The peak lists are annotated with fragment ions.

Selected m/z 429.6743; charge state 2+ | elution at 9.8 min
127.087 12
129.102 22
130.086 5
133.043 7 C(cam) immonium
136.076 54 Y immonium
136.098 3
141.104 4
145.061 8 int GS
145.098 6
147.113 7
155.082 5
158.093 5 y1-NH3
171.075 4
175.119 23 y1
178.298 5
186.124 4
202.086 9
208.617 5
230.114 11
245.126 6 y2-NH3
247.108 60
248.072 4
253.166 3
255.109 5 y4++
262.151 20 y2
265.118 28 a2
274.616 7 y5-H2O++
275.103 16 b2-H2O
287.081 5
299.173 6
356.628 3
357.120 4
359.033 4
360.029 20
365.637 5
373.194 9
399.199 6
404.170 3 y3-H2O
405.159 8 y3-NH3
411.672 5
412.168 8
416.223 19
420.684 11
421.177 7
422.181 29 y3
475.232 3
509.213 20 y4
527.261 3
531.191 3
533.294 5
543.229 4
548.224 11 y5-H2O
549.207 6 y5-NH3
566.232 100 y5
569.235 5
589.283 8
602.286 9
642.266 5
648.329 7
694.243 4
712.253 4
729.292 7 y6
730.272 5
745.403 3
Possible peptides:
- EYGSC(+57.02)SR (confidence 0.99)
Modifications: carbamidomethylation on C5 | Chemical formula: C33H51N11O14S | Calculated mass: 857.3338 Da | Backbone bonds with an ion: 6 of 6 | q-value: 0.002 | Source protein: Plectin (Plec, Q9QXS1) | Protein positions: 1102-1108 | Measured neutral mass: 857.334 Da

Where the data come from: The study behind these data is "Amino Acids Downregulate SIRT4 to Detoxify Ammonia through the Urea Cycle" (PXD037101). This one is from Mus musculus. Conditions of this sample: material: liver; extract: carbamyl-lysine peptide immunoenrichment. Proteolysis: trypsin. MS instrument: Orbitrap Fusion Lumos | fragmentation: HCD.